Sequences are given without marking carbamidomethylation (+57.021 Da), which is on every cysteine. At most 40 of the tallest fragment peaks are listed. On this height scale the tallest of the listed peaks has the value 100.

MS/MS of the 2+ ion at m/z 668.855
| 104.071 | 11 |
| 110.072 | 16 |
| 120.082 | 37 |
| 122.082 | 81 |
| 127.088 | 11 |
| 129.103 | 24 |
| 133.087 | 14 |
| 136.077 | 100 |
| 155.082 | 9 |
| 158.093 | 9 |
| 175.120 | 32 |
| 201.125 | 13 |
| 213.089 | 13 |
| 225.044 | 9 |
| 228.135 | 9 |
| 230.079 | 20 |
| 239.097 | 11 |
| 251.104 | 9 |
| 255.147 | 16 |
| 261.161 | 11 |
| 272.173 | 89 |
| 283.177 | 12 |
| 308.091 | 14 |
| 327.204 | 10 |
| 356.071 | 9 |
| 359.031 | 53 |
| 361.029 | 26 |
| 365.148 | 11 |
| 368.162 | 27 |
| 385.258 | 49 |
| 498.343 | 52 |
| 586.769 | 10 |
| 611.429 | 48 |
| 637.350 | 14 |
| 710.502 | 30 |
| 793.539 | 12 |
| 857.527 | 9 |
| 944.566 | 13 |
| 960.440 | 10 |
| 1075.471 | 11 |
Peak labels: 136.077 -> Imm-Y, 272.173 -> y2, 498.343 -> y4, 385.258 -> y3, 611.429 -> y5, 175.120 -> y1, 710.502 -> y6, 230.079 -> b3, 255.147 -> y2-NH3, 944.566 -> y8, 793.539 -> y7-CH4SO, 158.093 -> y1-NH3, 857.527 -> y7, 251.104 -> int(YS)
Peptide call: GGDYSM[+15.9949]VILLPR, 99%
Modifications: oxidation on M6
Calculated mass: 1335.6857 Da
Explained intensity: 51%
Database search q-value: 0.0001
Residues the ladder does not order: G1-D3

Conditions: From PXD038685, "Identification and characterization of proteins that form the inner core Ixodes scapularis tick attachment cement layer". The study covers Ixodes scapularis and Oryctolagus cuniculus. Sample details: extract: urea protein extract, trypsin digest. Digest: trypsin. The mass spectrometer was Q Exactive HF.